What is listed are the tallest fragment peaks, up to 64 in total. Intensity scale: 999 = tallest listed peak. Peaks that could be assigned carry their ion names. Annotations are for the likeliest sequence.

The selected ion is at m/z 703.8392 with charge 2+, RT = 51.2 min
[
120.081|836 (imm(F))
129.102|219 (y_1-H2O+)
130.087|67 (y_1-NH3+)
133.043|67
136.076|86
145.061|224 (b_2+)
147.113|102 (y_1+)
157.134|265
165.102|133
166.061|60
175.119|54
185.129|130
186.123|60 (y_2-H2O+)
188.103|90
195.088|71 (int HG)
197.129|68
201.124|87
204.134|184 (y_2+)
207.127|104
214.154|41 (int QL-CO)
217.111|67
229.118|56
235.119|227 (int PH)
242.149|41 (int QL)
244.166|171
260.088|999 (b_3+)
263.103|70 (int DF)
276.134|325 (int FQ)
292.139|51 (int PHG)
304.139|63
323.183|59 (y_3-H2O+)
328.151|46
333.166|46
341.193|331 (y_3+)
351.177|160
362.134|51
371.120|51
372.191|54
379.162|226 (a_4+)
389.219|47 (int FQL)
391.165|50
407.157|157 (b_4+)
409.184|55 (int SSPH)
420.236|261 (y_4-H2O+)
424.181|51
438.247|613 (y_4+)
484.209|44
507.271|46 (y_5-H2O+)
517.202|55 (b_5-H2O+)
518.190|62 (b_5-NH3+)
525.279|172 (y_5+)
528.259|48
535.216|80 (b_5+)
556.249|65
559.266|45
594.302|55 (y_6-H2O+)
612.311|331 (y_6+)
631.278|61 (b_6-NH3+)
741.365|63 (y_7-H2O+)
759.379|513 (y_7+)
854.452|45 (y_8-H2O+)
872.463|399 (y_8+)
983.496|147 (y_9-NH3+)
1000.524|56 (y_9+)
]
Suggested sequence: SGDFQLFSSPHGK (confidence 0.99)
Error: +0.9 ppm | Explained intensity: 77% | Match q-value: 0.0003 | Neutral mass: 1405.664 Da | Order taken from the database: S1-G2

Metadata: The digestion used trypsin. Mass spectrometer Q Exactive, fragmentation HCD.